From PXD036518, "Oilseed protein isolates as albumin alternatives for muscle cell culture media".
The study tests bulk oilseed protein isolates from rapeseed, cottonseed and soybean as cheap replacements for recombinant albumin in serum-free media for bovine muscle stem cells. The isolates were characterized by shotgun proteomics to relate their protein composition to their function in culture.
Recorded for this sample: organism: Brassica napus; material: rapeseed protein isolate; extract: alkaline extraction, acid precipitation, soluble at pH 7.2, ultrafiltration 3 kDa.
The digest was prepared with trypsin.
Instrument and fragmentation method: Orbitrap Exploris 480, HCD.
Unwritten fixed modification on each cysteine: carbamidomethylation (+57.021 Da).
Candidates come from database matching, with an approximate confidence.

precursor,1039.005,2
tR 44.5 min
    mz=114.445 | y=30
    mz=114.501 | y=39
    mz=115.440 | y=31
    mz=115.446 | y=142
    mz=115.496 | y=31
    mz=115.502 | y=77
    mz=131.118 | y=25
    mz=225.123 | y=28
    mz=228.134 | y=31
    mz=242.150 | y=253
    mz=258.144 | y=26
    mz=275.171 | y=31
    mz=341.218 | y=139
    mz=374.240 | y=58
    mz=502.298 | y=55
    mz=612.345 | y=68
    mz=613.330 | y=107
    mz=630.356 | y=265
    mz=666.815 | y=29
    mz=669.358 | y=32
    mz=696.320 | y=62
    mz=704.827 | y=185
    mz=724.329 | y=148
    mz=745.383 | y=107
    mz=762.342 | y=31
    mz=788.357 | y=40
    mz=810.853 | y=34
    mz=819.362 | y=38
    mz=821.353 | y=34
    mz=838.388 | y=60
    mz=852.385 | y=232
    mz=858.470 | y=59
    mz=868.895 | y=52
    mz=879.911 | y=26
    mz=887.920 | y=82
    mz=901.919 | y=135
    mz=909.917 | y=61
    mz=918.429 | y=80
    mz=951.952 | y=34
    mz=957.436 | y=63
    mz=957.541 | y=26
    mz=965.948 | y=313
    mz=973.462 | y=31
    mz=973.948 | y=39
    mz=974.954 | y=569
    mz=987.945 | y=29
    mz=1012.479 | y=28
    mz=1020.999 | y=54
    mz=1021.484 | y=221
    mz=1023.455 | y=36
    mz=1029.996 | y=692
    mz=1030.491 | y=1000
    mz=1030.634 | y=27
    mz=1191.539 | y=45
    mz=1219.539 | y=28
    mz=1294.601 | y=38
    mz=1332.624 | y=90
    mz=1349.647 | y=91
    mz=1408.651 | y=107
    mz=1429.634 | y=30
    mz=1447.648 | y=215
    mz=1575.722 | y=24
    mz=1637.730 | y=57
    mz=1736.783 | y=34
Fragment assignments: none
Candidates, best first: not identified